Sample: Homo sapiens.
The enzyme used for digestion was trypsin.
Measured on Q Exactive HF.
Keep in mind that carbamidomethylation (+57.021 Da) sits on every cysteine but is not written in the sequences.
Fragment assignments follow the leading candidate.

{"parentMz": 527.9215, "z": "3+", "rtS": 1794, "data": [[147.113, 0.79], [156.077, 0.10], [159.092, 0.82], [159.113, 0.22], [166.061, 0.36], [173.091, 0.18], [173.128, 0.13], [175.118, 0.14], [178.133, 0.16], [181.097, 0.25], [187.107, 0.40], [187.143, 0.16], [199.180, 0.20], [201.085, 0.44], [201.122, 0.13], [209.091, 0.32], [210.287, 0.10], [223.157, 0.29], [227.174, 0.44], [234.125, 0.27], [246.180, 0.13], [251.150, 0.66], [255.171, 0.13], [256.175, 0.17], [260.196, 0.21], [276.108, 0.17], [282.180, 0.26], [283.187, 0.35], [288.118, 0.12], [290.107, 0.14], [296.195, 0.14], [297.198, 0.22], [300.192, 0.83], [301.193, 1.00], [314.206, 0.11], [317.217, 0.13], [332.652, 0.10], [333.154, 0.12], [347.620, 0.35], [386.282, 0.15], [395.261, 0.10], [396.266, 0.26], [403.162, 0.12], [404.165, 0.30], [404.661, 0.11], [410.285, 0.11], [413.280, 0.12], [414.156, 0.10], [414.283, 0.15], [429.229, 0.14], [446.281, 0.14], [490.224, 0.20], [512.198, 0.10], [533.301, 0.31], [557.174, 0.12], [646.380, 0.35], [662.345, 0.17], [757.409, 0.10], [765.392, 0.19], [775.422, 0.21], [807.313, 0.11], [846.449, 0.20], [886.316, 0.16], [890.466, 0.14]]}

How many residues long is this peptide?
Number of residues: 13.

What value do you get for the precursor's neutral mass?
By the relation M = (m/z − 1.00728) × 3, M is 1580.743 Da.

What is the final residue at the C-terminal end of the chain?
Lysine, i.e. K.

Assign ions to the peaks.
immonium W at 159.092, y1 at 147.113, b2 at 251.150, b7++ at 404.165, a2 at 223.157, y2 at 260.196, y6 at 775.422, y12+++ at 490.224, y5 at 662.345, y3 at 446.281, y7 at 890.466, internal SEW at 403.162, b7 at 807.313, y6-H2O at 757.409

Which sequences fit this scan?
LHCSGHDLSEWLK
Certainty: 0.99